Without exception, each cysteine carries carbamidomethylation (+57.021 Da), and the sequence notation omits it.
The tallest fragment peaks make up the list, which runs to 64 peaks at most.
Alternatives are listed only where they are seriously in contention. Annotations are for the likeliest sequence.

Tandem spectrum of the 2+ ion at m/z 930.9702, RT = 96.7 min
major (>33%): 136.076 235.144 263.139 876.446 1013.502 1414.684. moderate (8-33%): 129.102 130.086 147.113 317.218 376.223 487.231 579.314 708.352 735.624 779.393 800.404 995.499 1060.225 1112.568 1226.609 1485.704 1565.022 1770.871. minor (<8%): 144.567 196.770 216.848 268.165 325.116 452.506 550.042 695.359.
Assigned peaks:
mz,ion
876.45,y8
235.14,a2
263.14,b2
136.08,Imm-Y
1414.68,y13
1013.50,y9
147.11,y1
317.22,y3
376.22,b3
129.10,y1-H2O
579.31,y5
1226.61,y11
130.09,y1-NH3
995.50,y9-H2O
779.39,y7
1112.57,y10
708.35,y6
1485.70,y14
Possible identities:
  YVLAGMNVHPAEFDGLK | 99%
Elemental formula: C85H129N21O24S
Bonds covered: 12 of 16
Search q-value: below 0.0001
Protein: Protein disulfide-isomerase A5 (pdia5, A0A8C4E1I1)
Species: Dicentrarchus labrax
Observed mass: 1859.926 Da
Order not shown by the fragments: Y1-V2, G5-M6, F13-D14, G15-L16

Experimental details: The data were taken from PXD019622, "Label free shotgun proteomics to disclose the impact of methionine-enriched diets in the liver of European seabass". This one is from Dicentrarchus labrax. Experimental condition: material: liver; time: 85 days of feeding. The enzyme used for digestion was trypsin. Acquired on Q Exactive.